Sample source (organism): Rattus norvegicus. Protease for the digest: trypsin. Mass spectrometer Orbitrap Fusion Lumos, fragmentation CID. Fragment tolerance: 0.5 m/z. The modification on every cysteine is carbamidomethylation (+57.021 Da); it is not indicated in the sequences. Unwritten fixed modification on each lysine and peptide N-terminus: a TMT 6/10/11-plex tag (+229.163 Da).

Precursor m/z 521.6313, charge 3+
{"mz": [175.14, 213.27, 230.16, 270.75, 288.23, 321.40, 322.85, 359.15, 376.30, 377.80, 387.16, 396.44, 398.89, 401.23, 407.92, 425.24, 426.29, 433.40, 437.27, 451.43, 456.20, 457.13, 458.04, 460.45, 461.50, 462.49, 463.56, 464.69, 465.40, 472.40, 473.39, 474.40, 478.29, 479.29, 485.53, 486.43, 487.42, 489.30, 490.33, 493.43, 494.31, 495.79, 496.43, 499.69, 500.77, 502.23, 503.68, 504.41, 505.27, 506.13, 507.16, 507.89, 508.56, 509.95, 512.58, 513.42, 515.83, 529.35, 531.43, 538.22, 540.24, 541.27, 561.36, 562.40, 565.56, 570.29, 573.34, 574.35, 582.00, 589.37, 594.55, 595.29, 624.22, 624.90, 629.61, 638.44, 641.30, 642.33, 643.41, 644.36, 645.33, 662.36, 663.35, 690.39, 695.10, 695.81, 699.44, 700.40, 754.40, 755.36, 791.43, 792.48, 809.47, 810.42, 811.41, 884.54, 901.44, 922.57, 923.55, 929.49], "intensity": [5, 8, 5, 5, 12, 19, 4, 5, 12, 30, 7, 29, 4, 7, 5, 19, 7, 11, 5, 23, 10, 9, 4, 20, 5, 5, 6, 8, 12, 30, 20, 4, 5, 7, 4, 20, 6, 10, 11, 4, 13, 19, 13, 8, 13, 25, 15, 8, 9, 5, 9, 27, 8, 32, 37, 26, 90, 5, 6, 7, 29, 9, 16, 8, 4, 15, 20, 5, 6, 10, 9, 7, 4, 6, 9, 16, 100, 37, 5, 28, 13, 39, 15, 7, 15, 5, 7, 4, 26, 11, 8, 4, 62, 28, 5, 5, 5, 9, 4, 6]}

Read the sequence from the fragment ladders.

Charge 3+ and m/z 521.6313 put the neutral mass of the precursor at 1561.872 Da.

Take water plus a proton (19.018) as the start and read the y series from the C-terminus:
y1 175.14: +156.12 = R
y2 288.23: +113.09 = L/I
y3 425.24: +137.01 = H
y4 540.24: +115.00 = D
y5 641.30: +101.06 = T
y6 754.40: +113.10 = L/I
y7 901.44: +147.04 = F
From the last y ion up to MH+: 661.44 = unidentified residues

b ladder, read from the N-terminal end, beginning with a proton (1.007):
b2 490.33: +489.32 = tentatively E + M, or F + L/I, or L/I + M(+15.99), or P + Y, after taking off the terminal +229.16, order unknown
b3 561.36: +71.03 = A
b4 662.36: +101.00 = T
b5 809.47: +147.11 = F
b6 922.57: +113.10 = L/I

That gives [gap 489.32]ATFLTDHLR; these steps do not settle the rest. Each L may be isoleucine.

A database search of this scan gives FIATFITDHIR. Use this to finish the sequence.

- [TMT6plex]-FI: calculated 489.315, observed 489.32
Its calculated mass is 1561.882 Da, and the precursor gives 1561.872.

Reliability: 99%
Fragment annotation:
m/z 175.14: y_1
m/z 288.23: y_2
m/z 321.40: y_5++
m/z 377.80: y_6++
m/z 396.44: b_5-H2O++ or y_10+++
m/z 425.24: y_3
m/z 426.29: y_3 M+1
m/z 451.43: y_7++
m/z 490.33: b_2
m/z 502.23: y_8++
m/z 512.58: b_7++
m/z 515.83: precursor-H2O+++
m/z 540.24: y_4
m/z 541.27: y_4 M+1
m/z 561.36: b_3
m/z 570.29: b_8++
m/z 638.44: b_9++
m/z 641.30: y_5
m/z 642.33: y_5 M+1
m/z 644.36: b_4-H2O
m/z 645.33: b_4-H2O M+1
m/z 662.36: b_4
m/z 663.35: b_4 M+1
m/z 695.10: b_10++
m/z 754.40: y_6
m/z 755.36: y_6 M+1
m/z 791.43: b_5-H2O
m/z 792.48: b_5-H2O M+1
m/z 809.47: b_5
m/z 810.42: b_5 M+1
m/z 901.44: y_7
m/z 922.57: b_6
m/z 923.55: b_6 M+1